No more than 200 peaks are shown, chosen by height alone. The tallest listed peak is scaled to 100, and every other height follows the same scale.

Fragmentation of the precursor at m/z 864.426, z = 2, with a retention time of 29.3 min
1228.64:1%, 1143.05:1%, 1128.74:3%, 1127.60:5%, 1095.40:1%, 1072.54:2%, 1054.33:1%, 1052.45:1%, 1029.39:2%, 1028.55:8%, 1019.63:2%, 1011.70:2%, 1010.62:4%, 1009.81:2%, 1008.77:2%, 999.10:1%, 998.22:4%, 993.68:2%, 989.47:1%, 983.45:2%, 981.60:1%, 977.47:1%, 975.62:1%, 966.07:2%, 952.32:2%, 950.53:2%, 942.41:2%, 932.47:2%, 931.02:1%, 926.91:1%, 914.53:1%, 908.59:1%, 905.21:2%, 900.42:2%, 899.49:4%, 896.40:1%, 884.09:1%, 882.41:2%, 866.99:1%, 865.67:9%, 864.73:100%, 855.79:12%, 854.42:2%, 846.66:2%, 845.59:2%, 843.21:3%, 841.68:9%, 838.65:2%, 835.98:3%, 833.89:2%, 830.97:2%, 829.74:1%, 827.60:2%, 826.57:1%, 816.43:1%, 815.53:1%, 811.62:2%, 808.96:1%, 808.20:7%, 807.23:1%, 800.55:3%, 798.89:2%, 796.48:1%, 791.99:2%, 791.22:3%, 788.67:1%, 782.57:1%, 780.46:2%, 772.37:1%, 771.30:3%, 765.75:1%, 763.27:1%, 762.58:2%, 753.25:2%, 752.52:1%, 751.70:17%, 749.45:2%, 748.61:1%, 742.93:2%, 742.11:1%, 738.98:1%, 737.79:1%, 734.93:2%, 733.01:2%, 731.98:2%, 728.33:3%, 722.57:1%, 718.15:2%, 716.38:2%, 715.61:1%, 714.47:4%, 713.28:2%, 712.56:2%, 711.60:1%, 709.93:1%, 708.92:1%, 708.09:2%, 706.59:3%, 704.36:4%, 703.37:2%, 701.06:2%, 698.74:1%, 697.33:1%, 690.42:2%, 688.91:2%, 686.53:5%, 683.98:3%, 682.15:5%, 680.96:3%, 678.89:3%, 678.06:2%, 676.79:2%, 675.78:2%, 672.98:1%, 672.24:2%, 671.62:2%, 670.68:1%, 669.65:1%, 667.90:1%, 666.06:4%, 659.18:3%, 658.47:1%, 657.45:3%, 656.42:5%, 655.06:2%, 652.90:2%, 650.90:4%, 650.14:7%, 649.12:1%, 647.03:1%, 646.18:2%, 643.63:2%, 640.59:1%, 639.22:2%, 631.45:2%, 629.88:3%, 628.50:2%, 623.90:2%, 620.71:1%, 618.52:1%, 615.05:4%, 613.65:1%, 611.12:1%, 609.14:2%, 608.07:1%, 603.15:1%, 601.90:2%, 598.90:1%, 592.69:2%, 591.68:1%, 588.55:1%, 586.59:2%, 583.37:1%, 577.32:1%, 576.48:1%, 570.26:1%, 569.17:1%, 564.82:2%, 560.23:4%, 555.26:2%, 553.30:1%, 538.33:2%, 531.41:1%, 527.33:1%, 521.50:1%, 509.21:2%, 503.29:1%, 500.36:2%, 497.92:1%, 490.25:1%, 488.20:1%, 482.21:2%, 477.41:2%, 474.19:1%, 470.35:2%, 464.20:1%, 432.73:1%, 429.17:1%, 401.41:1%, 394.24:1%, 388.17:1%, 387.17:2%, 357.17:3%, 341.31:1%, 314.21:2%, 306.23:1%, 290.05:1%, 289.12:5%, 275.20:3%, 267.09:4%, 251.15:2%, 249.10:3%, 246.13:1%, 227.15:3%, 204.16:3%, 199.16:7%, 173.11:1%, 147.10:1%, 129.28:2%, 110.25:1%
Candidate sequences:
- LLSDATVEKDES[Formyl]HAGK, 0.85
Modified residues: formylation on S12
Calculated monoisotopic mass: 1726.8374 Da
Cleavages seen: 14 of 15
Protein match: Protein FAM50A (FAM50A, Q14320)
Species: Homo sapiens
Neutral mass: 1726.837 Da
Assignments:
147.10	y1
204.16	y2
275.20	y3
527.33	y5
656.42	y6
771.30	y7
899.49	y8
1028.55	y9
1127.60	y10
1228.64	y11
751.70	y14^2
808.20	y15^2
227.15	b2
314.21	b3
429.17	b4
500.36	b5
1072.54	b10
394.24	y4-H2O
583.37	b6-H2O
199.16	a2
401.41	a4
855.79	prec-H2O^2
110.25	imm(H)
772.37	y7+i
900.42	y8+i
1029.39	y9+i
1128.74	y10+i

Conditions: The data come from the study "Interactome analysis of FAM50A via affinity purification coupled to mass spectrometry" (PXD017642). Sample species: Homo sapiens. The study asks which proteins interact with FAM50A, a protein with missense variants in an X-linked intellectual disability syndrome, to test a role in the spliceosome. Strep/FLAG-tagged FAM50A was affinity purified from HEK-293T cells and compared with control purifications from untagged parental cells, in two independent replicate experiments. Streptavidin (Mag-Strep XT) affinity purification from whole-cell extracts, on-bead trypsin digestion, TCEP reduction; nanoLC-MS/MS on a 50 cm PepMap C18 column with a 120 min gradient, Orbitrap Fusion, HCD with ion-trap MS/MS. Conditions of this sample: strain: HEK-293T/17; material: cells, whole-cell extract; extract: streptavidin affinity purification, on-bead tryptic digest. Digestion was done with trypsin. Spectra were recorded on Orbitrap Fusion using HCD fragmentation. MS2 resolution: low (0.5 m/z tolerance).